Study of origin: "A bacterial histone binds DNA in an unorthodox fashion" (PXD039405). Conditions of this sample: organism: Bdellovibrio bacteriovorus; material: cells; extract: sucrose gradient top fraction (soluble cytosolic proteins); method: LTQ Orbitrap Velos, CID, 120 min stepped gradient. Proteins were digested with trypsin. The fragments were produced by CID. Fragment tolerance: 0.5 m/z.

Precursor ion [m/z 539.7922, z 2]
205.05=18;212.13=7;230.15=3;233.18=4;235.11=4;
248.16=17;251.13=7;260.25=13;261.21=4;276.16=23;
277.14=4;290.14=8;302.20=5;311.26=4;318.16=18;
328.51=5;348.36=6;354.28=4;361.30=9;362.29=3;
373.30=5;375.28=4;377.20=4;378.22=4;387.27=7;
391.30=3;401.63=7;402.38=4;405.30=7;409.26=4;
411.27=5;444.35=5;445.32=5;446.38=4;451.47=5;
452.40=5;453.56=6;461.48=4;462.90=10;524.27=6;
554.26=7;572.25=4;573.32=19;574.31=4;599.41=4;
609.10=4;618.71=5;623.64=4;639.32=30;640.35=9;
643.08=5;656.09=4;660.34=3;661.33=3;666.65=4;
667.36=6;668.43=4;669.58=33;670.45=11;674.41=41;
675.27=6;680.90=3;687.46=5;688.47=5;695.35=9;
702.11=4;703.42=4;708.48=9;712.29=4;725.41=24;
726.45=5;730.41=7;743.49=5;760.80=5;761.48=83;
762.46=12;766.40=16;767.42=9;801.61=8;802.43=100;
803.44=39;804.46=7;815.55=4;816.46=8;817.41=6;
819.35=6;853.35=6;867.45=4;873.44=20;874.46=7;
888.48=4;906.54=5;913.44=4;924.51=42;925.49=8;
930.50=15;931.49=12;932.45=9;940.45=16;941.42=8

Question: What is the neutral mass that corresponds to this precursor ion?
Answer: 1077.570 Da, found by subtracting 1.00728 from the m/z and multiplying the difference by 2.

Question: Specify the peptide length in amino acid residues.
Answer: 10 residues long.

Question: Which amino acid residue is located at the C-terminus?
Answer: Lysine (K).

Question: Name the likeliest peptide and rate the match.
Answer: GPYSTEAILK, probability 0.99

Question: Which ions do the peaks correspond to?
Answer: y7 761.48 | y8 924.51 | y6 674.41 | y5 573.32 | b3 318.16 | y2 260.25 | y7 iso1 762.46 | y8^2 462.90 | a3 290.14 | y8 iso1 925.49 | b4-H2O 387.27 | b8 819.35 | y6 iso1 675.27 | y8-H2O 906.54 | y3 373.30 | y4 444.35 | y5 iso1 574.31 | a4 377.20

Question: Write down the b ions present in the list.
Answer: b3 and b8.